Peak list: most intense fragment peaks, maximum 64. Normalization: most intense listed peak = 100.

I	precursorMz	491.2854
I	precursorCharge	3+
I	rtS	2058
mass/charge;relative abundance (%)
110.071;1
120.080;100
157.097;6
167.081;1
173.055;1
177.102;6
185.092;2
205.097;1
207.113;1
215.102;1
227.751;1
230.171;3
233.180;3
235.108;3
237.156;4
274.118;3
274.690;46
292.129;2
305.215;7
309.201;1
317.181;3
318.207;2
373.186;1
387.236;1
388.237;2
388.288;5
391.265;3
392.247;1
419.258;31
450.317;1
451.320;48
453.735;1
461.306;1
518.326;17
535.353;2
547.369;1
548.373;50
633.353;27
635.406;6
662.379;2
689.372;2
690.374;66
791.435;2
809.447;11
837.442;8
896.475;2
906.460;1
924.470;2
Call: [TMTpro]-NVDGFSPK[TMTpro]
Reliability: 99%
Competing matches: nothing close
Elemental formula: C54[13C]14H108N12[15N]4O19
Precursor mass error: +1.1 ppm
Bonds covered: 7 of 7
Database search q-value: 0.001
Protein match: CCA tRNA nucleotidyltransferase 1, mitochondrial (TRNT1, Q96Q11)
Organism: Homo sapiens
What each peak is:
immonium F 120.080
int SP-28 157.097
int SP-18 167.081
int DG 173.055
int GF-28 177.102
int SP 185.092
int GF 205.097
int FS-28 207.113
int VD 215.102
int FS 235.108
int GFS-18 274.118
y2^2+ 274.690
int GFS 292.129
intact tag 305.215
y3-18^2+ 309.201
y3^2+ 318.207
a1 391.265
b1 419.258
y1 451.320
b2 518.326
y2 548.373
b3 633.353
y3 635.406
a4 662.379
b4 690.374
a5 809.447
b5 837.442
a6 896.475
b6-18 906.460
b6 924.470

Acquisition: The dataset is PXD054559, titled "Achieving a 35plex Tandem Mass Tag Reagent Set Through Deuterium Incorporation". Taxon: Homo sapiens. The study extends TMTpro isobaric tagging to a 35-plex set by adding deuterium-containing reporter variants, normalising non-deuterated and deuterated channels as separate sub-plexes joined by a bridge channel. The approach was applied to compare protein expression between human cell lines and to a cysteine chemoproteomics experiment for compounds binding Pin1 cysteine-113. Recorded for this sample: material: cells. Protease used: trypsin. The spectra were recorded with HCD fragmentation.